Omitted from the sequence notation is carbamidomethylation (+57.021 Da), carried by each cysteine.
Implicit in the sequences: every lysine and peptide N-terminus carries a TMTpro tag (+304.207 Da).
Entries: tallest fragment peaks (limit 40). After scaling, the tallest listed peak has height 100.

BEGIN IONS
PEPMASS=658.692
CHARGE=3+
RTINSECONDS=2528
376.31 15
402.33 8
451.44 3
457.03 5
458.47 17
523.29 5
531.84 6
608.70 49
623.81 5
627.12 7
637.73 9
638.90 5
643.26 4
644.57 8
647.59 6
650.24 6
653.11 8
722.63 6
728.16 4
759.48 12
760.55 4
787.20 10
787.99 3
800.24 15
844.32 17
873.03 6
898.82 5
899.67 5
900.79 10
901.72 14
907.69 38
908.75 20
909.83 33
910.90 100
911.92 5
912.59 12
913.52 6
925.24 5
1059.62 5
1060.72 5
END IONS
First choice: APGNDRFPGLNENLR, probability 99%
Mods: only the fixed ones; Matched intensity: 42%; Protein: Dedicator of cytokinesis protein 8 (DOCK8, Q8NF50); Protein positions: 1383-1397; Stretches of unproven order: P2-N4, P8-N11
Assigned peaks: 402.33 y3, 912.59 y8, 457.03 y8^2, 1059.62 y9, 800.24 y14^2, 376.31 b1, 644.57 b4, 759.48 b5, 458.47 b6^2, 531.84 b7^2, 722.63 b11^2, 787.20 b12^2, 844.32 b13^2, 900.79 b14^2, 608.70 y10^2 or b9^2, 653.11 parent-18^3, 760.55 b5+i, 913.52 y8+i

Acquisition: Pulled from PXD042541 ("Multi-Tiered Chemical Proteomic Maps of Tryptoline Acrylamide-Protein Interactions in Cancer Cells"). This one is from Homo sapiens. Experimental condition: strain: Ramos; material: cells. Enzyme: trypsin. Spectra were acquired by CID fragmentation. Expect fragment mass errors of up to 0.5 m/z.